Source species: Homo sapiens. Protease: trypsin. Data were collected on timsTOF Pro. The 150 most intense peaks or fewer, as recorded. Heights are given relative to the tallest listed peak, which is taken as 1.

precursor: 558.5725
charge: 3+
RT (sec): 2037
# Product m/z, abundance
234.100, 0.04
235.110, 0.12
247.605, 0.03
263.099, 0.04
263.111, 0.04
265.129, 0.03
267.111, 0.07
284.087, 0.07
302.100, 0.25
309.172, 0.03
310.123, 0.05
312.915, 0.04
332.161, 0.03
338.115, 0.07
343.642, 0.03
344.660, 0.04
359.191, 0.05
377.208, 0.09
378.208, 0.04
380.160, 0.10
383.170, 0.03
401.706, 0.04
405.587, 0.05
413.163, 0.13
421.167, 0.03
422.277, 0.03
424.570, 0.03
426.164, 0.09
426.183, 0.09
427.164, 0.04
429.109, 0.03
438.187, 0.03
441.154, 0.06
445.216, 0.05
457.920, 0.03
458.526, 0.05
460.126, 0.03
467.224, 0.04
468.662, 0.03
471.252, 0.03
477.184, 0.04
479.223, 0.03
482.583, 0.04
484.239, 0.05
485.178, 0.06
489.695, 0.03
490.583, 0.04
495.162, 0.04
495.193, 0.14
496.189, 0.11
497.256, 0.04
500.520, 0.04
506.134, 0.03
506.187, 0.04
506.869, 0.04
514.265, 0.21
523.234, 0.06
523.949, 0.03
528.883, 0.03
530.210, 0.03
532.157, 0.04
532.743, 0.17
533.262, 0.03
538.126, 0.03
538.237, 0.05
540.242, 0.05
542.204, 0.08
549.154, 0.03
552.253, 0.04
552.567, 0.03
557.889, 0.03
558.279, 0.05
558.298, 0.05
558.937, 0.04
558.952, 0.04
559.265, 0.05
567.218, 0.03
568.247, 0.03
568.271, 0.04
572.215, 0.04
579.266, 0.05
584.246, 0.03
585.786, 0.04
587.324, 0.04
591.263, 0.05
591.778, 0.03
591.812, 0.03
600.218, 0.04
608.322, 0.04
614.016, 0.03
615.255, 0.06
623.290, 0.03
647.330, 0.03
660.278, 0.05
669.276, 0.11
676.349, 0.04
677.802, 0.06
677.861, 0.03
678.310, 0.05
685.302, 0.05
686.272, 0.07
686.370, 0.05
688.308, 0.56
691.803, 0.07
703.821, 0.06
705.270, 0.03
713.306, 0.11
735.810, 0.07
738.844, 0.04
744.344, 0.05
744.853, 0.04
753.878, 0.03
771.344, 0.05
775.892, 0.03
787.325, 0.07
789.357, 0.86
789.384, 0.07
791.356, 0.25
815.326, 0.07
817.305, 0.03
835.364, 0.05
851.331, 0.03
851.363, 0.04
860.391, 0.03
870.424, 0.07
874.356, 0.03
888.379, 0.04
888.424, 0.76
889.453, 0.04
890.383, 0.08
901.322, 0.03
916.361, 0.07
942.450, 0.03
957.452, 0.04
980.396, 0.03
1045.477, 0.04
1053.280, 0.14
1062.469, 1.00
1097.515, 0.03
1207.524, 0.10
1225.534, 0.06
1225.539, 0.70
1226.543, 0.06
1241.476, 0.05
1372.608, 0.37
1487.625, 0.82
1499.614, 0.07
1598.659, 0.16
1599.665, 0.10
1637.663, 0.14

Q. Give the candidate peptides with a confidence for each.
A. GEDFYC(+71.04)VTC(+71.04)HETK
Estimated confidence: 0.99

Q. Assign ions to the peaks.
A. 267.111: internal-HE, 284.087: b(3)-18, 302.100: b(3), 310.123: internal-YC(+71.04)-28, 338.115: internal-YC(+71.04), 344.660: y(5)^2, 359.191: y(3)-18, 377.208: y(3), 378.208: y(3) 13C, 413.163: internal-TC(+71.04)H, 426.164: internal-DFY, 427.164: internal-DFY 13C, 441.154: internal-C(+71.04)HE, 514.265: y(4), 523.234: y(8)-17^2, 538.237: internal-YC(+71.04)VT, 542.204: internal-TC(+71.04)HE, 552.567: precursor-18^3, 600.218: internal-DFYC(+71.04), 677.802: y(10)-18^2, 678.310: y(10)-18^2 13C, 688.308: y(5), 735.810: y(11)-17^2, 771.344: y(6)-18, 789.357: y(6), 870.424: y(7)-18, 888.424: y(7), 1062.469: y(8), 1207.524: y(9)-18, 1225.534: y(9), 1226.543: y(9) 13C, 1372.608: y(10), 1487.625: y(11), 1598.659: y(12)-18, 1599.665: y(12)-18 13C

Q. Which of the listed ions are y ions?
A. y3, y4, y5, y6, y7, y8, y9, y10 and y11.